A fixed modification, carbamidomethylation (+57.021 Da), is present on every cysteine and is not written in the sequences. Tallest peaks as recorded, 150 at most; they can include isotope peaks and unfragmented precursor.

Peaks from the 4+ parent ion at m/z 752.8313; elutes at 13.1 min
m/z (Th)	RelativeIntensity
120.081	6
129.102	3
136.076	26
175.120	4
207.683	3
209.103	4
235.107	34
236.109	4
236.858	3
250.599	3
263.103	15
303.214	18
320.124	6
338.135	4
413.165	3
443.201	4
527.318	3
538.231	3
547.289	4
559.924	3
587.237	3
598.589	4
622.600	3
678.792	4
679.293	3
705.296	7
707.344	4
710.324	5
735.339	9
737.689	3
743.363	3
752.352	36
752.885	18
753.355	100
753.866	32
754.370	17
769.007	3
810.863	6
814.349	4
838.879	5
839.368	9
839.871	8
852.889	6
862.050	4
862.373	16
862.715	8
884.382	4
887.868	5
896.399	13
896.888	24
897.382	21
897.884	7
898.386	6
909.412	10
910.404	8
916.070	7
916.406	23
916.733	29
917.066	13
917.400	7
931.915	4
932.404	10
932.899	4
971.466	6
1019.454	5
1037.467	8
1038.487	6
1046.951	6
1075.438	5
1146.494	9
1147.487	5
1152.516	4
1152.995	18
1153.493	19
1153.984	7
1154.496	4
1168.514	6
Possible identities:
* DFYAAHPSADAANGSN[+0.9840]EDRGEVADEDKR, less likely, 20%
* DFYAAHPSADAAN[+0.9840]GSNEDRGEVADEDKR, less likely, 15%
Observed mass: 3007.296 Da
What each peak is for the first candidate: immonium F = 120.08; immonium Y = 136.08; y1 = 175.12; internal AH = 209.10; a2 = 235.11; a2 M+1 = 236.11; b2 = 263.10; y2 = 303.21; b10++ = 538.23; y4 = 547.29; y15+++ = 559.92; b6 = 705.30; y14++ = 810.86; y23+++ = 814.35; y15++ = 839.37; y15++ M+1 = 839.87; y16-NH3++ = 887.87; y16++ = 896.40; y26+++ = 916.07; y26+++ M+1 = 916.41; y26+++ M+2 = 916.73; y26+++ M+3 = 917.07; y17++ = 931.92; b10 = 1075.44; b11 = 1146.49; y22++ = 1152.52

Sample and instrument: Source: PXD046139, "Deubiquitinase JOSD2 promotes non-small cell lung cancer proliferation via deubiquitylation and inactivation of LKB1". Species of origin: Homo sapiens. Recorded for this sample: material: cell lysate affinity pull-down. Enzyme used for proteolysis: trypsin. The peptide ions were fragmented by HCD; the mass spectrometer was Q Exactive Plus.